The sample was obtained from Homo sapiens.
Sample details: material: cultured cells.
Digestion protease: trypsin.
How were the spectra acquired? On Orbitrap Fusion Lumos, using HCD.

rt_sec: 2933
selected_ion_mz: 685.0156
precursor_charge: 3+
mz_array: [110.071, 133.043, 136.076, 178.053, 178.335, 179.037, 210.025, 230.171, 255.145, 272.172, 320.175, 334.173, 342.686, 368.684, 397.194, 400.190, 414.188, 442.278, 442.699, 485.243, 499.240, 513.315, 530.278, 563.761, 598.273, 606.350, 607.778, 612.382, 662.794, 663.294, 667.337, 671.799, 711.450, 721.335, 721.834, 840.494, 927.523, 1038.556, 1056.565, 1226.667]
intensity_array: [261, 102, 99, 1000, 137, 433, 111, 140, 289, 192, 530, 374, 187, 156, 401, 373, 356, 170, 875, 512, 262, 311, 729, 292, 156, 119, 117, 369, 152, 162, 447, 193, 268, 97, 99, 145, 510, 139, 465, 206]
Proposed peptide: [TMT6plex]-GQDHC[Carbamidomethyl]GIESEVVAGIPR
Confidence: 99%
Modified residues: a TMT 6/10/11-plex tag on the N-terminus and carbamidomethylation on C5; Molecular formula: C83[13C]4H142N25[15N]O29S; Share of listed intensity explained: 65%; Bonds covered: 12 of 16; Protein's organism: Homo sapiens; Precursor neutral mass: 2052.025 Da; Order taken from the database: G1-D3, G14-I15, P16-R17
Marked peaks:
- 272.172: y(2) +PR
- 442.278: y(4) +GI
- 513.315: y(5) +A
- 612.382: y(6) +V
- 711.450: y(7) +V
- 840.494: y(8) +E
- 927.523: y(9) +S
- 1056.565: y(10) +E
- 1226.667: y(12) +GI
- 530.278: b(3) +[TMT6plex]-GQD
- 667.337: b(4) +H
- 334.173: b(4)++
- 414.188: b(5)++ +C[Carbamidomethyl]
- 442.699: b(6)++ +G
- 499.240: b(7)++ +I
- 563.761: b(8)++ +E
- 671.799: b(10)++ +SE
- 721.335: b(11)++ +V
- 255.145: y(2)-NH3
- 1038.556: y(10)-H2O
- 598.273: b(9)-H2O++
- 662.794: b(10)-H2O++
- 110.071: imm. H
- 133.043: imm. C(cam)
- 230.171: tag ion
- 663.294: b(10)-H2O++ 13C
- 721.834: b(11)++ 13C